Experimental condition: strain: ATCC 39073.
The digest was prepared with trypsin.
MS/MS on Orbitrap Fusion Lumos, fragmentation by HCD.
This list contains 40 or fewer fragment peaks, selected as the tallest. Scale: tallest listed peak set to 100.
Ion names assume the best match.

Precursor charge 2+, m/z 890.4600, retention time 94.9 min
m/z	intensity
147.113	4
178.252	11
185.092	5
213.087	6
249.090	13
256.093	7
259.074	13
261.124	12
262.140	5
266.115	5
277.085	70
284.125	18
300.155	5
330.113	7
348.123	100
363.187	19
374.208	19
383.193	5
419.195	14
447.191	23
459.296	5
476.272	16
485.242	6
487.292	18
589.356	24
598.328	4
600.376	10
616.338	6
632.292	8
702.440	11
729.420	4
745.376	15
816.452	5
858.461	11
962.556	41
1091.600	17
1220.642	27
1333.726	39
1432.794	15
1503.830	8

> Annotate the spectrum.
147.113 -> y1 +K, 262.140 -> y2 +D, 363.187 -> y3 +T, 476.272 -> y4 +I, 589.356 -> y5 +L, 702.440 -> y6 +I, 962.556 -> y8 +PY, 1091.600 -> y9 +E, 1220.642 -> y10 +E, 1333.726 -> y11 +L, 1432.794 -> y12 +V, 1503.830 -> y13 +A, 277.085 -> b2 +M[+15.9949]E, 348.123 -> b3 +A, 447.191 -> b4 +V, 213.087 -> b2-CH4SO, 259.074 -> b2-H2O, 284.125 -> b3-CH4SO, 330.113 -> b3-H2O, 383.193 -> b4-CH4SO, 249.090 -> a2, 419.195 -> a4, 858.461 -> p-CH4SO++, 261.124 -> internal PY, 300.155 -> internal EAV, 374.208 -> internal PYI, 487.292 -> internal PYIL, 600.376 -> internal PYILI

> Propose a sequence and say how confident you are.
1) M[+15.9949]EAVLEEPYILITDK, confident, 99%

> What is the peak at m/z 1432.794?
The ion observed at m/z 1432.794 is y12. It represents the last 12 residues (VLEEPYILITDK), charge 1+.